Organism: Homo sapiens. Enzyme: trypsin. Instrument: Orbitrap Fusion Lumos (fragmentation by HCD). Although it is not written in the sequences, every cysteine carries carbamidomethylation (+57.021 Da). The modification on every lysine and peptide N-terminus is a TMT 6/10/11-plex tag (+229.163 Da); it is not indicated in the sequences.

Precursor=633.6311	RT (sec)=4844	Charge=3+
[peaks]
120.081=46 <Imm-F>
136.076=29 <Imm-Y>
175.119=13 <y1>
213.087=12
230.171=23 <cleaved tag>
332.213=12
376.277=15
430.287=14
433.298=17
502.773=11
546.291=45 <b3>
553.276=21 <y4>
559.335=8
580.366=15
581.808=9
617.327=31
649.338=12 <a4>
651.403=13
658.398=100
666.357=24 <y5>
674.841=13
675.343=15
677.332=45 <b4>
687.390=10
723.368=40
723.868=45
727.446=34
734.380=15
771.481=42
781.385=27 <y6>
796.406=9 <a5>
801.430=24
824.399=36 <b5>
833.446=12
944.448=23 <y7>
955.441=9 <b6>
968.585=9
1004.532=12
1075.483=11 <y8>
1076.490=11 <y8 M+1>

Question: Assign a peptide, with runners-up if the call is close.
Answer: MGQMFMYDLYQSR [confident, 99%]

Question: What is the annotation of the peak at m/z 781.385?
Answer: The annotation at m/z 781.385 is y6, which stands for the last 6 residues (DLYQSR), charge 1+.

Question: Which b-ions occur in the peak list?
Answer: b3, b4, b5 and b6.